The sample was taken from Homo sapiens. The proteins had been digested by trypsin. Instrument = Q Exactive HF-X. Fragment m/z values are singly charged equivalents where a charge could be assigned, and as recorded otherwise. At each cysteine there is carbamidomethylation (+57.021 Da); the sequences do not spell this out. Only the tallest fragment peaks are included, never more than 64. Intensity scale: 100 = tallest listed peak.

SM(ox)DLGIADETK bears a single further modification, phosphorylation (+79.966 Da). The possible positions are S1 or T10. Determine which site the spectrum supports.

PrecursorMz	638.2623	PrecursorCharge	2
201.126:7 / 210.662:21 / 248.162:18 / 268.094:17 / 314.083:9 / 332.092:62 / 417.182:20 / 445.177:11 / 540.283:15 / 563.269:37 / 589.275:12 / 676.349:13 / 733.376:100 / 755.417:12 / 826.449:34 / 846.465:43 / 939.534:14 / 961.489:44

y7+ at 733.376, y8+ at 846.465 and y9+ at 961.489 will fit S1 but will not fit T10. Modification site S1, peptide S(ph)M(ox)DLGIADETK.

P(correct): 0.99
Peak assignments: y2+ 248.16, b3-H3PO4+ 332.09, b4-H3PO4+ 445.18, y5+ 563.27, precursor-H3PO4++ 589.28, y6+ 676.35, y7+ 733.38, y8+ 846.47, y9+ 961.49